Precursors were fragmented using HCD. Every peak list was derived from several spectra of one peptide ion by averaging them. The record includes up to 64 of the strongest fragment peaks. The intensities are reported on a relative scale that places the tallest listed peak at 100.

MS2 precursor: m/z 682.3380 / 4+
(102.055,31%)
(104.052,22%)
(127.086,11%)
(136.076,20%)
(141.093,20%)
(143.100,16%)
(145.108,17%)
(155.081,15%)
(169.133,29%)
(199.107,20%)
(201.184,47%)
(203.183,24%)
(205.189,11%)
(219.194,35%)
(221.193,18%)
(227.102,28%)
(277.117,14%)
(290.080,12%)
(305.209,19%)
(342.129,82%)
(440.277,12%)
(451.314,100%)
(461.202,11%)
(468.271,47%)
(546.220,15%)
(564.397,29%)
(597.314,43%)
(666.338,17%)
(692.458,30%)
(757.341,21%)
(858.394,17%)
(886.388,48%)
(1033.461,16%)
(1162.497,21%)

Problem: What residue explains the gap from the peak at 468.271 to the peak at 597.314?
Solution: Gap of 129.043 observed, consistent with residue mass 129.043 for glutamate (E).

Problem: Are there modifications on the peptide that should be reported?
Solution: Yes. Modification list: an iTRAQ 8-plex tag on the N-terminus, carbamidomethylation on C3 and an iTRAQ 8-plex tag on K18.

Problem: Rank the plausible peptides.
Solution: [+304.2054]-YEC[+57.0215]EFEMPEDFGPVGAIK[+304.2054]
Assignment confidence: 0.99
Next best: none found

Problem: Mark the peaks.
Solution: 102.055 E immonium, 104.052 M immonium, 127.086 internal GP-CO, 136.076 Y immonium, 155.081 internal GP, 199.107 internal PE-CO, 227.102 internal PE, 277.117 internal EF, 290.080 internal EC[+57.0215], 305.209 whole tag, 342.129 internal PED, 440.277 a1, 451.314 y1, 468.271 b1, 546.220 internal PEDFG, 564.397 y2, 597.314 b2, 692.458 y4, 757.341 b3, 858.394 a4, 886.388 b4, 1033.461 b5, 1162.497 b6